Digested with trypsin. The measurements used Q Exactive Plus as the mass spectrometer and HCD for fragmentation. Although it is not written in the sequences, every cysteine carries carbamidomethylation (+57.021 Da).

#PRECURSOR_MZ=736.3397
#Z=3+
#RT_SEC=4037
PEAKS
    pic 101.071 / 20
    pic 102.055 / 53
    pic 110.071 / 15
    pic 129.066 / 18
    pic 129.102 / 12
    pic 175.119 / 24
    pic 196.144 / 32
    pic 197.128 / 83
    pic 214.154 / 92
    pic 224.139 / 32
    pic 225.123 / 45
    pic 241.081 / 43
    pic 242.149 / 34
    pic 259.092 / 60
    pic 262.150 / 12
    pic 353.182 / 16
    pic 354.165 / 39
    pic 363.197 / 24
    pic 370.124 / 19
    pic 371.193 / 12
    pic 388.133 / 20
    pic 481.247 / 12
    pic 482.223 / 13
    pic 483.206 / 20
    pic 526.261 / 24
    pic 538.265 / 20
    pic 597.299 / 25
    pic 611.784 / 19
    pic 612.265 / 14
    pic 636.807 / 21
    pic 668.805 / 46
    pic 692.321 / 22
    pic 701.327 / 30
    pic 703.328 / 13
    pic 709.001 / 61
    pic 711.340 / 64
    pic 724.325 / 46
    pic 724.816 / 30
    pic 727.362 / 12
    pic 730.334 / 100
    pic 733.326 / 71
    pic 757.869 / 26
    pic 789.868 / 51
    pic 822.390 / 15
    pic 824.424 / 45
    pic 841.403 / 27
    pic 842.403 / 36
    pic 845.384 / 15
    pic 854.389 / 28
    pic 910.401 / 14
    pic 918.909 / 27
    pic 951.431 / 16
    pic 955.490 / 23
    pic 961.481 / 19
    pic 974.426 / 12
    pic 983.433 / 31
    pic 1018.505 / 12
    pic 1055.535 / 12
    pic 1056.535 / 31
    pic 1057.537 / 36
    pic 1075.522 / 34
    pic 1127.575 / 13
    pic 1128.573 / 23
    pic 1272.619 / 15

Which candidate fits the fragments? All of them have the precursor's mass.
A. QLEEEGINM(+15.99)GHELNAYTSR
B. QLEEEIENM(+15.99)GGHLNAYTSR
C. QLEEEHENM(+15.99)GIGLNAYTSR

B, which is QLEEEIENM(+15.99)GGHLNAYTSR.

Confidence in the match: 99%
Ion assignments: 730.334 precursor-H2O+++, 214.154 a2, 733.326 y13++, 711.340 y6, 259.092 int. EE, 102.055 imm. E, 789.868 y14++, 724.325 y13-H2O++, 668.805 y12++, 225.123 b2-NH3, 824.424 y7, 241.081 int. EE-H2O, 354.165 b3-NH3, 1075.522 y10, 242.149 b2, 224.139 b2-H2O, 983.433 y17++, 724.816 y13-NH3++, 701.327 y13-CH4SO++, 854.389 y15++, 918.909 y16++, 757.869 y14-CH4SO++, 597.299 y5, 175.119 y1, 363.197 y3, 526.261 y4, 636.807 y12-CH4SO++, 538.265 y10++, 101.071 a1, 483.206 b4-NH3, 388.133 int. EEE, 611.784 y11++, 370.124 int. EEE-H2O, 961.481 y8, 951.431 y17-CH4SO++, 353.182 b3-H2O, 822.390 y15-CH4SO++, 110.071 imm. H, 845.384 y15-H2O++, 910.401 y16-NH3++, 482.223 b4-H2O, 1018.505 y9, 481.247 y8++, 262.150 y2, 371.193 b3, 974.426 y17-H2O++